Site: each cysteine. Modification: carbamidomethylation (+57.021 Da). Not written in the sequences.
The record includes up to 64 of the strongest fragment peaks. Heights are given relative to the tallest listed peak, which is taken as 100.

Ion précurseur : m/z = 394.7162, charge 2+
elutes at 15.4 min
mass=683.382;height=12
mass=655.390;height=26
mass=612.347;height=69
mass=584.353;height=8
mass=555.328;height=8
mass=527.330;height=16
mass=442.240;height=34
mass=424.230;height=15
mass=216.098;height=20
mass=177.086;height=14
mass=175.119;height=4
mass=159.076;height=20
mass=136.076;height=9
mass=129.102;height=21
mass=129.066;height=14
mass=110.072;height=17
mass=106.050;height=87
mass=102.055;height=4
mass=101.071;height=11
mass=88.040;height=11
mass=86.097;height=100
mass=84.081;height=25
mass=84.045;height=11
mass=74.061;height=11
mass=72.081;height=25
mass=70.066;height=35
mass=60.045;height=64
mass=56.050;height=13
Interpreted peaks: {"y1 +S": 106.05, "y2 +A": 177.09, "b4": 442.24, "b5 +L": 555.33, "b6 +G": 612.35, "b7 +A": 683.38, "y1-H2O": 88.04, "y2-H2O": 159.08, "y3-H2O": 216.10, "b4-H2O": 424.23, "a5": 527.33, "a6": 584.35, "a7": 655.39, "GA-CO internal": 101.07, "GA internal": 129.07, "immonium S": 60.05, "immonium P": 70.07, "immonium T": 74.06, "immonium L/I": 86.10}
Peptide matches:
- RSPTLGAS | confident, 98%
Chemical formula: C32H57N11O12 | Precursor mass error: -1.2 ppm | Explained intensity: 82% | Backbone bonds with an ion: 4 of 7 | Source protein: Myeloperoxidase (MPO, P05164) | Residues: 184-191 | Taxon: Homo sapiens | Neutral mass: 787.418 Da | Specificity: one end was not made by the enzyme | Order not fixed by the main ion series: R1-T4

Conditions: Sample from Homo sapiens. The sample: material: neutrophil extracellular trap proteins (nuclease-released); treatment: PMA (phorbol 12-myristate 13-acetate); dose: 50 nM; time: 4 h stimulation; medium: RPMI 1640 with 2% human AB serum. Digestion enzyme: trypsin. Mass spectrometer: Q Exactive.